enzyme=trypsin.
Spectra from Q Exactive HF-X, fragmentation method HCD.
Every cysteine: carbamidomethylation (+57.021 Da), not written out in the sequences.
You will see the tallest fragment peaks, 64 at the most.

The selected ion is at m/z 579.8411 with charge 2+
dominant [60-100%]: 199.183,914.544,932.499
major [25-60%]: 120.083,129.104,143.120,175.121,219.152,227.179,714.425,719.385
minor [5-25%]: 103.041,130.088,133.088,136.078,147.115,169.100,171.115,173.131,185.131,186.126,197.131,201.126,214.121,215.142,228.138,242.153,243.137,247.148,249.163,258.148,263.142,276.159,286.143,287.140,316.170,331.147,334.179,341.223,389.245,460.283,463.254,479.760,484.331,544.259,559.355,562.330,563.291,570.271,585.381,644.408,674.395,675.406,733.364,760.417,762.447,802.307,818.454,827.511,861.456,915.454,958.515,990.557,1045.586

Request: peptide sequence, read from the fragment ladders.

The precursor ion (m/z 579.8411, charge 2+) has a neutral mass of 1157.668 Da.

Here is the y series, read from the C-terminus and starting from water plus a proton (19.018):
y1 147.115: +128.097 = K
y2 276.159: +129.044 = E
y3 389.245: +113.086 = L/I
y4 460.283: +71.038 = A
y5 559.355: +99.072 = V
y6 719.385: +160.030 = C(+57.02)
y7 818.454: +99.069 = V
y8 932.499: +114.045 = N
y9 1045.586: +113.087 = L/I
From: last y ion; to: whole peptide (MH+); difference: 113.09 = L/I

b ladder, starting at 1.007 for a proton, read from the N-terminus:
b2 227.179: +226.172 = a gap consistent with L/I + L/I
b3 341.223: +114.044 = N

The match is the peptide LLNVCVALEK. Its calculated mass is 1157.648 Da. The steps do not tell L from I, so the letters chosen there are not shown by the ladders.

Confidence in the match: almost certain
Annotated peaks: {"a2": 199.183, "y8": 932.499, "y6": 719.385, "b2": 227.179, "y1-H2O": 129.104, "y7": 818.454, "b3": 341.223, "y1": 147.115, "y4": 460.283, "y3": 389.245, "y5": 559.355, "y9": 1045.586, "y1-NH3": 130.088, "internal CVA": 331.147, "y2": 276.159, "y2-H2O": 258.148}
Probable co-eluting peptide: GIDISLVSATGK/2 at m/z 580.84, with b2 171.115, b3 286.143, y6 562.330, y8 762.447, y10 990.557